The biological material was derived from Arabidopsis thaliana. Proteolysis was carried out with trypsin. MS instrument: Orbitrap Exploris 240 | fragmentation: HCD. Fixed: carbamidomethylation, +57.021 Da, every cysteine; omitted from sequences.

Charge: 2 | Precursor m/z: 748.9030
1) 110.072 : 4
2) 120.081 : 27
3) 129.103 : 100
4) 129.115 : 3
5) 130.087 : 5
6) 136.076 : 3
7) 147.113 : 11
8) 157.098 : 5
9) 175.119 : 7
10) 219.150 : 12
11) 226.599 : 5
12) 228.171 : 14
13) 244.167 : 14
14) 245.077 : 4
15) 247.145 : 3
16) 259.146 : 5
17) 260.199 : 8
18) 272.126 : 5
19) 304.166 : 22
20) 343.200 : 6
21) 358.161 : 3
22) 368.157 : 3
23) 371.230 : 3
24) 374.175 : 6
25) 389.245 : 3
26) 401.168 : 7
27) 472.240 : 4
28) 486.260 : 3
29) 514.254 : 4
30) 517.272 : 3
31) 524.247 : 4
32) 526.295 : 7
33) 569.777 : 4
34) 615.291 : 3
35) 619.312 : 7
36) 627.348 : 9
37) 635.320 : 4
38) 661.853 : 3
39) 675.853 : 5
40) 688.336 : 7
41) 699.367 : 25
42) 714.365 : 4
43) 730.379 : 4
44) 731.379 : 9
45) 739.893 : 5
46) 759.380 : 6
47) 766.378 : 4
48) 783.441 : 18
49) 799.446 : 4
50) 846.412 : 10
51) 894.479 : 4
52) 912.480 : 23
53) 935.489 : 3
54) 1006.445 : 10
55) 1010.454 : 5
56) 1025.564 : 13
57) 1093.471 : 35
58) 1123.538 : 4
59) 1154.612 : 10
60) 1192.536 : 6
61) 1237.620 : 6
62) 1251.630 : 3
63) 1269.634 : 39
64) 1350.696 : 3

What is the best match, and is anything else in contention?
VKDELEGVTHELK, very strong, 99%

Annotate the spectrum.
y1: 147.11
y2: 260.20
y3: 389.25
y4: 526.30
y5: 627.35
y7: 783.44
y8: 912.48
y9: 1025.56
y10: 1154.61
y11: 1269.63
y11^2: 635.32
y12^2: 699.37
b2: 228.17
b3: 343.20
b4: 472.24
b6: 714.37
b9^2: 486.26
b11: 1237.62
b11^2: 619.31
b12: 1350.70
b12^2: 675.85
y1-H2O: 129.10
y1-NH3: 130.09
y3-H2O: 371.23
y8-H2O: 894.48
y11-H2O: 1251.63
parent-H2O^2: 739.89
int. DE: 245.08
int. DEL: 358.16
int. THE: 368.16
imm(H): 110.07
Another precursor seems to contribute: GVFVSCSAGNSGPTR, charge 2, m/z 748.36; its peaks: b2 157.10, y1 175.12, b3 304.17, y5 517.27, y7 688.34, y8 759.38, y9 846.41, y10 1006.45, y11 1093.47, y12 1192.54